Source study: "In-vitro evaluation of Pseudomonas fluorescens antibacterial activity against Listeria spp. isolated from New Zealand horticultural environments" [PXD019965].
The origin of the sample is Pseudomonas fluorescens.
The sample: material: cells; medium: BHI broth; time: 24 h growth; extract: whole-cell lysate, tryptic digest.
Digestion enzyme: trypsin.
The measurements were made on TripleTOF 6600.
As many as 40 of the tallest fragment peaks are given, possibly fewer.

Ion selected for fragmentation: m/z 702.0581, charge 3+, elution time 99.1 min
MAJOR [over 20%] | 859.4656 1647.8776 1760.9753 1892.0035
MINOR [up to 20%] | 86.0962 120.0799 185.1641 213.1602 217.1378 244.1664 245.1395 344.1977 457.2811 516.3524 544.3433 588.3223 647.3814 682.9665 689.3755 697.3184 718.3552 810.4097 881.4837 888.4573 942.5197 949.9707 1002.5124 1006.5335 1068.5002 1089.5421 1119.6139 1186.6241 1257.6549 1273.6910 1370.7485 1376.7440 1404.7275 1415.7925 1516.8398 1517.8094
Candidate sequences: {"LVMLMTGAQSIREVIAFPK": "90%"}
Precursor mass error: -2.8 ppm
Bond coverage: 6 of 18
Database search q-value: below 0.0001
Protein match: Aspartate--tRNA(Asp/Asn) ligase (aspS, Q3K7V6)
Precursor neutral mass: 2103.152 Da
Residues whose order the peaks leave open: L1-V2, G7-F17, P18-K19
Interpreted peaks:
* 86.0962 = imm(L/I)
* 120.0799 = imm(F)
* 185.1641 = a2
* 213.1602 = b2
* 244.1664 = y2
* 344.1977 = b3
* 457.2811 = b4
* 588.3223 = b5
* 689.3755 = b6
* 1415.7925 = y13
* 1516.8398 = y14
* 1647.8776 = y15
* 1760.9753 = y16
* 1892.0035 = y17